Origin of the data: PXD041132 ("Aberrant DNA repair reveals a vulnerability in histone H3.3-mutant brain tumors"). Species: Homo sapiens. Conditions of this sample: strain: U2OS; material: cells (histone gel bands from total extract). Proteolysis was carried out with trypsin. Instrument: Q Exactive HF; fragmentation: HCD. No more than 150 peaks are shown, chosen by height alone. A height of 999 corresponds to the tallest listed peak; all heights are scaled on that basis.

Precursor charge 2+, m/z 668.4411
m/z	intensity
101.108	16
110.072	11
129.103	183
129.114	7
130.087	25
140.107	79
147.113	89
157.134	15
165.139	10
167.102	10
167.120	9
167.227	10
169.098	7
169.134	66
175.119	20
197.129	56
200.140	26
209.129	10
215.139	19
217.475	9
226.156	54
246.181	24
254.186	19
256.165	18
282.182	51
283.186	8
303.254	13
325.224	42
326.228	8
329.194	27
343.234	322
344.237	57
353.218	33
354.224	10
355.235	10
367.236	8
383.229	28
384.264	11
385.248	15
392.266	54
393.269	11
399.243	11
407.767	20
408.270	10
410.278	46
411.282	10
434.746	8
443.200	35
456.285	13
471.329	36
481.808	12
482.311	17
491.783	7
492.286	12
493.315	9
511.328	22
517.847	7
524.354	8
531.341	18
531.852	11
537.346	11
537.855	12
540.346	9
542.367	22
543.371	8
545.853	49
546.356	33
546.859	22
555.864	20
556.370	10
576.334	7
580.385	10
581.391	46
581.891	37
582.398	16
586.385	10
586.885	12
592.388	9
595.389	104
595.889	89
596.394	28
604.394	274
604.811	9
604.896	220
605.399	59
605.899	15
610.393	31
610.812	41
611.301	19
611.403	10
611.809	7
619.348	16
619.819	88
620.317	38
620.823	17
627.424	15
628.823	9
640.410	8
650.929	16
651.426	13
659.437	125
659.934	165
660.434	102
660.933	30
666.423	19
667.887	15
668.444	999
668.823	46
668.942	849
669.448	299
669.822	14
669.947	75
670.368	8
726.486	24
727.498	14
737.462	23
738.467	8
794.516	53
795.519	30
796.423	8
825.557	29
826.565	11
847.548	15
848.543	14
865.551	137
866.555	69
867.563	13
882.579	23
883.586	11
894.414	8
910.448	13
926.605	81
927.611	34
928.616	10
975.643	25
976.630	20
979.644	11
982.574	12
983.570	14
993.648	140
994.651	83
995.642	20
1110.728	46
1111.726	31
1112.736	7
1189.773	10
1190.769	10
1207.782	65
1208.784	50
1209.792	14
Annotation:
- 101.108: a1
- 129.103: y1-H2O
- 130.087: y1-NH3
- 147.113: y1
- 169.134: internal PV-CO
- 197.129: internal PV
- 200.140: internal AK
- 209.129: b2-NH3
- 226.156: b2
- 246.181: y2
- 254.186: internal PK(+56.03)-CO
- 256.165: internal K(+56.03)A
- 282.182: internal PK(+56.03)
- 283.186: internal PK(+56.03) isotope
- 325.224: y3-H2O
- 326.228: y3-H2O isotope
- 343.234: y3
- 344.237: y3 isotope
- 355.235: y6-NH3 2+
- 367.236: internal K(+56.03)TV-H2O
- 383.229: internal PK(+56.03)T
- 384.264: internal K(+56.03)AK
- 385.248: internal K(+56.03)TV
- 392.266: b3-H2O
- 393.269: b3-H2O isotope
- 410.278: b3
- 411.282: b3 isotope
- 456.285: internal TVK(+56.03)A
- 471.329: y4
- 493.315: b4-H2O
- 511.328: b4
- 537.346: b9-NH3 2+
- 542.367: y5
- 543.371: y5 isotope
- 545.853: b9 2+
- 546.356: b9 2+ isotope
- 546.859: b9 2+ 2nd isotope
- 555.864: y9 2+
- 556.370: y9 2+ isotope
- 582.398: a5
- 586.385: b10-H2O 2+
- 586.885: b10-H2O 2+ isotope
- 592.388: b5-H2O
- 595.389: b10 2+
- 595.889: b10 2+ isotope
- 596.394: b10 2+ 2nd isotope
- 604.394: y10 2+
- 604.896: y10 2+ isotope
- 605.399: y10 2+ 2nd isotope
- 605.899: y10 2+ 3rd isotope
- 610.393: b5
- 659.437: parent-H2O 2+
- 659.934: parent-NH3 2+
- 660.434: parent-NH3 2+ isotope
- 660.933: parent-NH3 2+ 2nd isotope
- 666.423: internal PK(+56.03)TVK(+56.03)
- 668.444: parent 2+
- 668.942: parent 2+ isotope
- 669.448: parent 2+ 2nd isotope
- 669.947: parent 2+ 3rd isotope
- 726.486: y6
- 737.462: internal PK(+56.03)TVK(+56.03)A
- 738.467: internal PK(+56.03)TVK(+56.03)A isotope
- 794.516: b6
- 795.519: b6 isotope
- 825.557: y7
- 826.565: y7 isotope
- 847.548: b7-H2O
- 865.551: b7
- 866.555: b7 isotope
- 867.563: b7 2nd isotope
- 926.605: y8
- 927.611: y8 isotope
- 928.616: y8 2nd isotope
- 975.643: b8-H2O
- 993.648: b8
- 994.651: b8 isotope
- 1110.728: y9
- 1111.726: y9 isotope
- 1112.736: y9 2nd isotope
- 1189.773: b10
- 1190.769: b10 isotope
- 1207.782: y10
- 1208.784: y10 isotope
- 1209.792: y10 2nd isotope
Candidate peptides:
* KPK(+56.03)TVK(+56.03)AKPVK: good
Chemical formula: C63H114N16O15; Calculated monoisotopic mass: 1334.8650 Da; Precursor mass error: +2.0 ppm; Intensity explained: 84%; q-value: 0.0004; Source protein: Histone H1.0 (H1-0, P07305); Organism: Homo sapiens; Residues whose order the peaks leave open: none